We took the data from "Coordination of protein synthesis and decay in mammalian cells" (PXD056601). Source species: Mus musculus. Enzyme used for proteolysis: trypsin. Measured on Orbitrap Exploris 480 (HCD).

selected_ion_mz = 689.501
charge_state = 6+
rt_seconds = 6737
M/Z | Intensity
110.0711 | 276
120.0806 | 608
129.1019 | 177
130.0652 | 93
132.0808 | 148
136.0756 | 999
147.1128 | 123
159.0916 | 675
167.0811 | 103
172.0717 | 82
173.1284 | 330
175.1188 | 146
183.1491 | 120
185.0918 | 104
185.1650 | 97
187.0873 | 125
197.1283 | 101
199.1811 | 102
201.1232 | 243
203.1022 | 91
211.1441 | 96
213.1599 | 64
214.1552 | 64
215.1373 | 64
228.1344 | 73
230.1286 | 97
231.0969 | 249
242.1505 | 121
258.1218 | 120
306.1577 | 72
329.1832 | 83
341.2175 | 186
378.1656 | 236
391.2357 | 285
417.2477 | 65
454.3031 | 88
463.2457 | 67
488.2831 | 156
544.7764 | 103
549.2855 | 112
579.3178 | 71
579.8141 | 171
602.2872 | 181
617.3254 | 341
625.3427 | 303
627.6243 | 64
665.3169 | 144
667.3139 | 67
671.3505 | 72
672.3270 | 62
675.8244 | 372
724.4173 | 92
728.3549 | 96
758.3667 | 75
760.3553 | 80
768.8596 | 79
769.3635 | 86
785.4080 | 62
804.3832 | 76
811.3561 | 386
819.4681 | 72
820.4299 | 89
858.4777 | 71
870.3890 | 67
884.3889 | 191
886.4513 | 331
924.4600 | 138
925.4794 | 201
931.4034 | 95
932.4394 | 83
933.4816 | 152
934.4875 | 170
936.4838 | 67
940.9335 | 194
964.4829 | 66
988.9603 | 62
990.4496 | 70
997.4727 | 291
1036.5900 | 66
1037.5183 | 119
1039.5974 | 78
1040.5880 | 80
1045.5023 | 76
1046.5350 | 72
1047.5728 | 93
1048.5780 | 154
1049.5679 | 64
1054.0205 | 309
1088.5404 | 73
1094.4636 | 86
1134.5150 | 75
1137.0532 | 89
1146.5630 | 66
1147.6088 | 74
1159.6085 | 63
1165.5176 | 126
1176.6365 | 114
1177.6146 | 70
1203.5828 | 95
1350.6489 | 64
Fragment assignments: 175.1188 [y1 +R] | 417.2477 [y3 +IE] | 488.2831 [y4 +A] | 625.3427 [y5 +H] | 724.4173 [y6 +V] | 925.4794 [y8 +NS] | 463.2457 [y8^2+] | 1088.5404 [y9 +Y] | 544.7764 [y9^2+] | 1203.5828 [y10 +D] | 602.2872 [y10^2+] | 1350.6489 [y11 +F] | 675.8244 [y11^2+] | 768.8596 [y12^2+ +W] | 804.3832 [y13^2+ +A] | 884.3889 [b15^2+] | 940.9335 [b16^2+ +I] | 627.6243 [b16^3+] | 997.4727 [b17^2+ +I] | 665.3169 [b17^3+] | 1054.0205 [b18^2+ +I] | 667.3139 [y11-17^2+] | 760.3553 [y12-17^2+] | 988.9603 [b17-17^2+] | 1045.5023 [b18-17^2+] | 1137.0532 [b20-18^2+] | 167.0811 [int(PS-18)] | 173.1284 [int(VT-28)] | 183.1491 [int(IP-28)] | 185.0918 [int(PS)] | 201.1232 [int(VT)] | 203.1022 [int(TE-28)] | 211.1441 [int(IP)] | 230.1286 [int(AW-28)] | 231.0969 [int(TE)] | 258.1218 [int(AW)] | 110.0711 [imm(H)] | 120.0806 [imm(F)] | 136.0756 [imm(Y)] | 159.0916 [imm(W)] | 769.3635 [y12^2+ iso1]
Best hit: NPDLHEDNVTEQTHHIIIPSYAAWFDYNSVHAIER
Probability correct: 90%
Modifications: none
Monoisotopic mass: 4130.9511 Da
Matched intensity: 54%
Bonds covered: 15 of 34
Taxon: Mus musculus